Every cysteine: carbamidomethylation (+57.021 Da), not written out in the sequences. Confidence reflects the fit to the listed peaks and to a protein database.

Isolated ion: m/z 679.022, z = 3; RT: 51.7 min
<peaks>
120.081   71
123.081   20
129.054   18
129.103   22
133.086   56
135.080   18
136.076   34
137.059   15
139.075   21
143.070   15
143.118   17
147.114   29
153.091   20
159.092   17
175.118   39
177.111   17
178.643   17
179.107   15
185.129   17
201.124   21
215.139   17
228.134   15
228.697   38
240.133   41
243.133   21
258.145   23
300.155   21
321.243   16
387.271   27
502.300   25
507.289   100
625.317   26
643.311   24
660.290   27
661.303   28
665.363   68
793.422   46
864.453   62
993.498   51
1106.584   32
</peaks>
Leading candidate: GSLMGAIEGLLEAQYDVLR
Reliability: confident, 99%
Share of listed intensity explained: 39%
Cleavages seen: 9 of 18
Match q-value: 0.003
Order not fixed by the main ion series: G1-L3, M4-L10, V17-L18
Peak labels: 665.363 [y5], 864.453 [y7], 993.498 [y8], 793.422 [y6], 240.133 [b3-18], 175.118 [y1], 136.076 [immonium Y], 1106.584 [y9], 387.271 [y3], 502.300 [y4], 258.145 [b3], 300.155 [int. IEG]

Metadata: Proteolysis: trypsin. Peptides were fragmented with HCD and the spectra were recorded on Q Exactive HF.